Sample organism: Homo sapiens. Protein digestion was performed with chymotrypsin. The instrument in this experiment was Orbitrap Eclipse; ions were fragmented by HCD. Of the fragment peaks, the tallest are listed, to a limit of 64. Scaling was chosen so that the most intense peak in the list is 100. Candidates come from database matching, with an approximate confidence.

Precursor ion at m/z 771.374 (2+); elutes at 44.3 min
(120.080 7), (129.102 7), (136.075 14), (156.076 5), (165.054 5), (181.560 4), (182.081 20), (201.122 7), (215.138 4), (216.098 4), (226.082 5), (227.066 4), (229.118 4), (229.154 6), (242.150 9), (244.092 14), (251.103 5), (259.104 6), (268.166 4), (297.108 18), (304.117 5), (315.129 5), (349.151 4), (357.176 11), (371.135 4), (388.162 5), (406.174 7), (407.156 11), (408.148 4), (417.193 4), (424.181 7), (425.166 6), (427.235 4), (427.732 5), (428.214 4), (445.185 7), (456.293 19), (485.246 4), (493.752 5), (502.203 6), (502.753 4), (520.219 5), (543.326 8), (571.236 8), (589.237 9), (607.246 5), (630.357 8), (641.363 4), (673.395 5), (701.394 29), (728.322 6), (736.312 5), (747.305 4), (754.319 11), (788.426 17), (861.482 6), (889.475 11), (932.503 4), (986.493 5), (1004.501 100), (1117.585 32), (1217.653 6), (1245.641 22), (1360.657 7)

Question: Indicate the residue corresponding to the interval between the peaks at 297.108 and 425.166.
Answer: Spacing 128.058 -> glutamine (Q), residue mass 128.059.

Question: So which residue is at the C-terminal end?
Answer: Tyrosine [Y].

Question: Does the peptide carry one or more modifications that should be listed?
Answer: The answer is no.

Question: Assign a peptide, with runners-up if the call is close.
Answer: SRIVSSASTDLQDY (99%)

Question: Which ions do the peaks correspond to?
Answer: Y immonium at 136.075, y1 at 182.081, int DL-CO at 201.122, int QD-CO at 216.098, int DL at 229.118, int LQ at 242.150, int QD at 244.092, y2 at 297.108, int DLQ at 357.176, y3-H2O at 407.156, y3 at 425.166, b4 at 456.293, b10-H2O++ at 493.752, b10++ at 502.753, b5 at 543.326, b6 at 630.357, a7 at 673.395, b7 at 701.394, y6-H2O at 736.312, y6 at 754.319, b8 at 788.426, a9 at 861.482, b9 at 889.475, b10-H2O at 986.493, b10 at 1004.501, b11 at 1117.585, a12 at 1217.653, b12 at 1245.641

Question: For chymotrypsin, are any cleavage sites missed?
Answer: 1, namely after L11.

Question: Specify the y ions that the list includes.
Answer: y1, y2, y3 and y6.